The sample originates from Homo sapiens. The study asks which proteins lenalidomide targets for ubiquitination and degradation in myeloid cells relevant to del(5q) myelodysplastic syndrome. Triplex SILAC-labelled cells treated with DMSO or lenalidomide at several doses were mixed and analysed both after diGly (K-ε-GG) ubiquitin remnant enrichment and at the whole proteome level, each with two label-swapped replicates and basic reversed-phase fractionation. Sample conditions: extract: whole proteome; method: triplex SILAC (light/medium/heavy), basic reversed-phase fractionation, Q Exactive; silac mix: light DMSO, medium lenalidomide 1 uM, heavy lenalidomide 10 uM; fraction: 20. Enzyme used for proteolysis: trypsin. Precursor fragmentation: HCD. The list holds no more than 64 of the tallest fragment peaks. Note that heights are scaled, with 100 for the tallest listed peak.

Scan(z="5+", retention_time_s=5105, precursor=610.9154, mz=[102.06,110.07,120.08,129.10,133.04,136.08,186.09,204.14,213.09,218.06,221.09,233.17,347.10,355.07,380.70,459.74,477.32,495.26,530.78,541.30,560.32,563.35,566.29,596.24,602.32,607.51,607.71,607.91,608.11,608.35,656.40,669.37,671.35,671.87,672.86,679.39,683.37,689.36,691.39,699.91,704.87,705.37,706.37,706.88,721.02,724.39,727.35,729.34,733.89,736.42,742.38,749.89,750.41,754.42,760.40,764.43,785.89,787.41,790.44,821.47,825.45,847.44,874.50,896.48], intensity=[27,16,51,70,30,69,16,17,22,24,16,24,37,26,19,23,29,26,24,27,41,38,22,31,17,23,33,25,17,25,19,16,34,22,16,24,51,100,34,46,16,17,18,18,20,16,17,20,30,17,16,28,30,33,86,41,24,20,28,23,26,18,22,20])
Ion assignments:
- imm. E, 102.06
- imm. F, 120.08
- y(1)-H2O, 129.10
- a(1), 133.04
- imm. Y, 136.08
- y(2), 204.14
- b(2), 218.06
- b(3), 347.10
- y(7)++, 380.70
- y(5), 560.32
- b(10)++, 596.24
- precursor-NH3^5, 607.51
- precursor-NH3^5 isotope, 607.71
- precursor-NH3^5 2nd isotope, 607.91
- precursor-NH3^5 3rd isotope, 608.11
- y(6)-H2O, 671.35
- y(12)++, 671.87
- y(6), 689.36
- y(18)+++, 691.39
- y(7)-H2O, 742.38
- y(7), 760.40
Match: C(cam)GEFEKNNPDLYLKELLNLAENNKGK 90%
Modifications: carbamidomethylation on C1 | Elemental formula: C133H212N36O44S | Theoretical neutral mass: 3049.5179 Da | Precursor mass error: +7.4 ppm | Explained intensity: 44% | From protein: Deoxyribonuclease TATDN1 (TATDN1, Q6P1N9) | Organism: Homo sapiens | Neutral mass: 3049.541 Da